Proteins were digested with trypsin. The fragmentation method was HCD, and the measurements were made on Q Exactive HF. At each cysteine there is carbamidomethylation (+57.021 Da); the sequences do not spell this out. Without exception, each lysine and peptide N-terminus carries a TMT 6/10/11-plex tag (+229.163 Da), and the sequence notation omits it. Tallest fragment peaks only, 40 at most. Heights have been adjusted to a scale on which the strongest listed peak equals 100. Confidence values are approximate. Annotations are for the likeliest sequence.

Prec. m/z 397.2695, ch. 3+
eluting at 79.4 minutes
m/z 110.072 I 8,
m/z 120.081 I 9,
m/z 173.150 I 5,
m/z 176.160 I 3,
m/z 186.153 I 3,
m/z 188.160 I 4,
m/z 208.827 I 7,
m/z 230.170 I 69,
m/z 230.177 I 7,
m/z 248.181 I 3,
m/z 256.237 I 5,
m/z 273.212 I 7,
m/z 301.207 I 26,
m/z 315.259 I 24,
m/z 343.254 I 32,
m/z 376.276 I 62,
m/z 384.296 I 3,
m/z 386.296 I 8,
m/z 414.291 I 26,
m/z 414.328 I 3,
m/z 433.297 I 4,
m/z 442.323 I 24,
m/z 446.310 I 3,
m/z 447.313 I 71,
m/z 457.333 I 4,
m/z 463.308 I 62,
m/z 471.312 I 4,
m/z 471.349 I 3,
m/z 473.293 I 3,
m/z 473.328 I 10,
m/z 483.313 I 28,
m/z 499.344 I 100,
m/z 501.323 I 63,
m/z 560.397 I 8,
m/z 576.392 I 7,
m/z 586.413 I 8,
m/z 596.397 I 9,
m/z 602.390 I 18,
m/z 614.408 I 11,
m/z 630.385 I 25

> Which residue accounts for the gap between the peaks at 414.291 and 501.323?
A gap of 87.032 fits serine (S), residue mass 87.032.

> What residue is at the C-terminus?
K, lysine.

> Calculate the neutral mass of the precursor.
1188.787 Da. Working: subtract the proton mass 1.00728 from the m/z, then multiply by 3.

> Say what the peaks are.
[(376.276, "y1 +K"), (463.308, "y2 +S"), (576.392, "y3 +L"), (301.207, "b1 +A"), (414.291, "b2 +I"), (501.323, "b3 +S"), (614.408, "b4 +L"), (483.313, "b3-H2O"), (596.397, "b4-H2O"), (273.212, "a1"), (386.296, "a2"), (473.328, "a3"), (586.413, "a4"), (230.170, "whole tag")]

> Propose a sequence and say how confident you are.
- AISLLSK | very likely
- ALSLISK | long shot
- ALSLLSK | long shot
The I/L forms fit the peaks equally well.

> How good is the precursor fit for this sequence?
Calculated m/z 397.2689 implies an error of +1.6 ppm.

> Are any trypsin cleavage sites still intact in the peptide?
Missed sites: 0.

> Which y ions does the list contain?
y1, y2 and y3.